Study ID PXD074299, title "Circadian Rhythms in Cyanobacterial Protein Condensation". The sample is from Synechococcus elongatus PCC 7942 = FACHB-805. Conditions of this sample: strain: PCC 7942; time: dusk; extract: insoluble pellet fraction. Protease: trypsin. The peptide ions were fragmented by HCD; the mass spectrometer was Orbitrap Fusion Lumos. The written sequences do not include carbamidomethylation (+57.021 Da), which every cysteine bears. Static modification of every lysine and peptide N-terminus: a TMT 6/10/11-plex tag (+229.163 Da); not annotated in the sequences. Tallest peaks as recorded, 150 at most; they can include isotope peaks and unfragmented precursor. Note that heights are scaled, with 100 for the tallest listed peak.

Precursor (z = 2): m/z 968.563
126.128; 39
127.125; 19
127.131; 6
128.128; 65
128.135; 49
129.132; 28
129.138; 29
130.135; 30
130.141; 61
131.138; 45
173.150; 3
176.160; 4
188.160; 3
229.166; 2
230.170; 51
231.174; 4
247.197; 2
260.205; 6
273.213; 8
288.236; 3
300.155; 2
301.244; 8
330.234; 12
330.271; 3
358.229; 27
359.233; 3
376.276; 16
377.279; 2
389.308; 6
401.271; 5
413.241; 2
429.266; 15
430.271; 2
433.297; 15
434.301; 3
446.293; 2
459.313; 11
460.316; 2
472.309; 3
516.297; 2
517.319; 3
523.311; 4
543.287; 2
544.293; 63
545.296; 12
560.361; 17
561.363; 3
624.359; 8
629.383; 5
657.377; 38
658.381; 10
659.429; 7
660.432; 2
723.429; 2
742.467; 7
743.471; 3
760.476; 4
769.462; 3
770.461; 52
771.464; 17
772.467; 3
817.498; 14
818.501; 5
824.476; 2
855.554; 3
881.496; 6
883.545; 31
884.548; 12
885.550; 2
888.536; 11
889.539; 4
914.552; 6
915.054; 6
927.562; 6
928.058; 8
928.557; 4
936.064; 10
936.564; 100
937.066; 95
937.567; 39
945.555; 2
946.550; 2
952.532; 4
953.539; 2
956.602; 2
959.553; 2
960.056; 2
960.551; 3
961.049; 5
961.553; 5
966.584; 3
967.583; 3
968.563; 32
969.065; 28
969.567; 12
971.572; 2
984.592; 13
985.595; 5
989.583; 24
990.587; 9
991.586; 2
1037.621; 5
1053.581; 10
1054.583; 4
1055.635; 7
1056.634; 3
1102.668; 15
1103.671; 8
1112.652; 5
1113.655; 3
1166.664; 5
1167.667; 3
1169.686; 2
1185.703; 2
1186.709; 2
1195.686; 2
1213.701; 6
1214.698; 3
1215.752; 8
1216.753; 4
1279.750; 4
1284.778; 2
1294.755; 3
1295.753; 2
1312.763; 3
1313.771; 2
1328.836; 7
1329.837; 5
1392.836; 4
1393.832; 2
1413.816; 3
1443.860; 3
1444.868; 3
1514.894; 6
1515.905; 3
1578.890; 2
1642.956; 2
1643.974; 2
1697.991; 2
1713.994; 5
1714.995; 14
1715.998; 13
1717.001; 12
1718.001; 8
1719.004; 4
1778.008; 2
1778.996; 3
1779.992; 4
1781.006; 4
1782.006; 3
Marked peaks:
376.28  y1
523.31  y2
624.36  y3
723.43  y4
824.48  y5
881.50  y6
952.53  y7
1053.58  y8
1166.66  y9
1279.75  y10
1392.84  y11
1578.89  y13
358.23  b1
429.27  b2
544.29  b3
657.38  b4
770.46  b5
883.55  b6
984.59  b7
1055.64  b8
1112.65  b9
1213.70  b10
1312.76  b11
1413.82  b12
459.31  y2-CH4SO
560.36  y3-CH4SO
659.43  y4-CH4SO
760.48  y5-CH4SO
817.50  y6-CH4SO
888.54  y7-CH4SO
989.58  y8-CH4SO
1102.67  y9-CH4SO
1215.75  y10-CH4SO
1328.84  y11-CH4SO
1443.86  y12-CH4SO
1514.89  y13-CH4SO
966.58  b7-H2O
1037.62  b8-H2O
1195.69  b10-H2O
1294.76  b11-H2O
330.23  a1
401.27  a2
516.30  a3
629.38  a4
742.47  a5
855.55  a6
956.60  a7
1185.70  a10
1284.78  a11
936.56  prec-CH4SO(2+)
959.55  prec-H2O(2+)
968.56  prec(2+)
300.16  int. ADL
413.24  int. ADLL
230.17  tag ion
126.13  reporter
127.13  reporter
127.13  reporter
128.13  reporter
128.14  reporter
129.13  reporter
129.14  reporter
130.14  reporter
130.14  reporter
131.14  reporter
231.17  tag ion M+1
359.23  b1 M+1
377.28  y1 M+1
430.27  b2 M+1
460.32  y2-CH4SO M+1
545.30  b3 M+1
561.36  y3-CH4SO M+1
658.38  b4 M+1
660.43  y4-CH4SO M+1
743.47  a5 M+1
771.46  b5 M+1
772.47  b5 M+2
818.50  y6-CH4SO M+1
884.55  b6 M+1
885.55  b6 M+2
889.54  y7-CH4SO M+1
937.07  prec-CH4SO(2+) M+1
937.57  prec-CH4SO(2+) M+2
953.54  y7 M+1
960.06  prec-H2O(2+) M+1
960.55  prec-H2O(2+) M+2
961.05  prec-H2O(2+) M+3
967.58  b7-H2O M+1
969.07  prec(2+) M+1
969.57  prec(2+) M+2
985.60  b7 M+1
990.59  y8-CH4SO M+1
991.59  y8-CH4SO M+2
1054.58  y8 M+1
1056.63  b8 M+1
1103.67  y9-CH4SO M+1
1113.66  b9 M+1
1167.67  y9 M+1
1186.71  a10 M+1
1214.70  b10 M+1
1216.75  y10-CH4SO M+1
1295.75  b11-H2O M+1
1313.77  b11 M+1
1329.84  y11-CH4SO M+1
1393.83  y11 M+1
1444.87  y12-CH4SO M+1
1515.91  y13-CH4SO M+1
Likeliest peptide: QADLLITAGTVTM(ox)K
Certainty: confident, 99%
Modified residues: oxidation on M13
Elemental formula: C79[13C]8H152N18[15N]2O26S
Monoisotopic mass: 1935.1116 Da
Share of listed intensity explained: 87%
Backbone bonds with an ion: 13 of 13
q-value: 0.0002
Protein: NAD(P)H-quinone oxidoreductase subunit K (ndhK, Q31P08)
Protein positions: 80-93
Species: Synechococcus elongatus
Observed mass: 1935.111 Da
Order taken from the database: none